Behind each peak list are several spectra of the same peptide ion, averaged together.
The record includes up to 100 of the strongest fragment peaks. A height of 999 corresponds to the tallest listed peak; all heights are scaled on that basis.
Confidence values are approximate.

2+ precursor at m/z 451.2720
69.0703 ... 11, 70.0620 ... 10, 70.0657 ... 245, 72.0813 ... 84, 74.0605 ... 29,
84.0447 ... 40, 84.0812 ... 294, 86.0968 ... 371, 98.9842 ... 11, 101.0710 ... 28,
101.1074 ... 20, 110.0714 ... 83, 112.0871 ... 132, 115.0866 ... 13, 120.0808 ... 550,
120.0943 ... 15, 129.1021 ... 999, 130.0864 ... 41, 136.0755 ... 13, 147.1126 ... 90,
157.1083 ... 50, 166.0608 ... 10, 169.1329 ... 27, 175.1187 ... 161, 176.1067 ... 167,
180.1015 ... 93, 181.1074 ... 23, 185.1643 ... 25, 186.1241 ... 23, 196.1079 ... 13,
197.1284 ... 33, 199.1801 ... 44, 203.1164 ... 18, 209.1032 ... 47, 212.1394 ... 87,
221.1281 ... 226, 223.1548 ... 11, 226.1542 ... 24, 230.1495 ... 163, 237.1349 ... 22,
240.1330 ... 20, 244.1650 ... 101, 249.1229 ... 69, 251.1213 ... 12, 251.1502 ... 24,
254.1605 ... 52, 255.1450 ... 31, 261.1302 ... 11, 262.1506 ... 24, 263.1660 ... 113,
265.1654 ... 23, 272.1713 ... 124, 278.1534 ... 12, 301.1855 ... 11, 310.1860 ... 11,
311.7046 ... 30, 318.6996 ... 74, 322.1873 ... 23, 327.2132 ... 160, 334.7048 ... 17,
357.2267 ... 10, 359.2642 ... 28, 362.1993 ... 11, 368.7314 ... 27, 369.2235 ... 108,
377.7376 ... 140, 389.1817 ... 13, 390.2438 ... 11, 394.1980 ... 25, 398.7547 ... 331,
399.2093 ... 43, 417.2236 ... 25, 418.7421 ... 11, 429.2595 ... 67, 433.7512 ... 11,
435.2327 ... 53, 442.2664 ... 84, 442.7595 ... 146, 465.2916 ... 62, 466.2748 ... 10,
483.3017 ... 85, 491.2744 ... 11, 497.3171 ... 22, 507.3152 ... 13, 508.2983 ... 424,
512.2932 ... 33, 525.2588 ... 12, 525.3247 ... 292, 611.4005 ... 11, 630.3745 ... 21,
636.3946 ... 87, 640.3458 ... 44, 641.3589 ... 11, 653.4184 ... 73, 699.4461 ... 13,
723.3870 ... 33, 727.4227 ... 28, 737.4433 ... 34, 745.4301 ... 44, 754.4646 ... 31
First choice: FTKPRPR
Estimated confidence: 70%
Other candidates: none
What each peak is: 70.0657 = imm P, 74.0605 = imm T, 84.0812 = imm K-NH3, 101.1074 = imm K, 112.0871 = imm R-NH3, 120.0808 = imm F, 157.1083 = y1-H2O, 175.1187 = y1, 212.1394 = TK-H2O internal, 221.1281 = a2, 226.1542 = KP internal, 230.1495 = TK internal, 249.1229 = b2, 254.1605 = y2-H2O, 255.1450 = y2-NH3, 263.1660 = y4 2+, 272.1713 = y2, 318.6996 = y5-NH3 2+, 327.2132 = y5 2+, 368.7314 = y6-H2O 2+, 369.2235 = y6-NH3 2+, 377.7376 = y6 2+, 442.2664 = precursor-H2O 2+, 442.7595 = precursor-NH3 2+, 483.3017 = TKPR internal, 507.3152 = y4-H2O, 508.2983 = y4-NH3, 525.3247 = y4, 630.3745 = b5, 636.3946 = y5-NH3, 653.4184 = y5, 727.4227 = b6, 737.4433 = y6-NH3, 754.4646 = y6

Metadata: The material is from Mus musculus. The peptide ions were fragmented by HCD.